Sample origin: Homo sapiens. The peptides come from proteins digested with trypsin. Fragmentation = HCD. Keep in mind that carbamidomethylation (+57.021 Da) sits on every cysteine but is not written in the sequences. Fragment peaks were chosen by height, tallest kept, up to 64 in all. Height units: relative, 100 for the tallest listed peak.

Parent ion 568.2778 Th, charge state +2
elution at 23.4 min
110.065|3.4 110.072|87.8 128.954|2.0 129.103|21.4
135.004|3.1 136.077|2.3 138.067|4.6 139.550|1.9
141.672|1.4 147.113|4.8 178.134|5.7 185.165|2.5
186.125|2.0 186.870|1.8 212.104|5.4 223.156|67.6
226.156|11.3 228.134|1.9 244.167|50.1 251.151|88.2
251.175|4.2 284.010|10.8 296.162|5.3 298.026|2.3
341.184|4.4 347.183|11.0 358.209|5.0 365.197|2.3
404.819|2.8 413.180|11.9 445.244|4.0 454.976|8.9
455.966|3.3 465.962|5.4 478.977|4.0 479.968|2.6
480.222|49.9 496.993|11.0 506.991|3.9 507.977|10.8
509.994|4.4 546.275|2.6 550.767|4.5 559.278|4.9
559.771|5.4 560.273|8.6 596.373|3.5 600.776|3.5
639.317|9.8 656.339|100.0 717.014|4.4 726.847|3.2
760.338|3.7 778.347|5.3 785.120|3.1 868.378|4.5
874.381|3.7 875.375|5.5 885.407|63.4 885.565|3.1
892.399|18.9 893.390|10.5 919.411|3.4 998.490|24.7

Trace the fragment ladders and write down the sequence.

The precursor at m/z 568.2778 with charge 2+ has a neutral mass of 1134.541 Da.

y series, C-terminal end first, starting from the mass of water plus a proton (19.018):
y1 147.113: +128.095 = K
y2 244.167: +97.054 = P
y3 358.209: +114.042 = N
y4 445.244: +87.035 = S
y5 559.278: +114.034 = N
y6 656.339: +97.061 = P
y8 885.407: +229.068 = perhaps D + N (order unknown)
y9 998.490: +113.083 = L/I
End of the y ladder to MH+: 137.06 = H

The b ladder begins at 1.007 (a proton) and is read from the N-terminus:
b2 251.151: +250.144 = perhaps H + L/I (order unknown)
b3 365.197: +114.046 = N
b4 480.222: +115.025 = D
b? 778.347: +298.125 = an unread stretch
b? 892.399: +114.052 = N
Delta mass, final b ion to full peptide (MH+ minus water): 225.14 = perhaps K + P (order unknown)

The matched peptide is HLNDPNSNPK, calculated mass 1134.542 Da. These steps cannot tell L from I.

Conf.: very strong
Interpreted peaks: 147.113: y1, 244.167: y2, 358.209: y3, 445.244: y4, 559.278: y5, 656.339: y6, 885.407: y8, 998.490: y9, 251.151: b2, 365.197: b3, 480.222: b4, 778.347: b7, 892.399: b8, 129.103: y1-H2O, 226.156: y2-H2O, 341.184: y3-NH3, 639.317: y6-NH3, 868.378: y8-NH3, 347.183: b3-H2O, 760.338: b7-H2O, 874.381: b8-H2O, 875.375: b8-NH3, 223.156: a2, 559.771: p-NH3(2+), 212.104: internal PN, 228.134: internal LN, 413.180: internal PNSN, 110.072: immonium H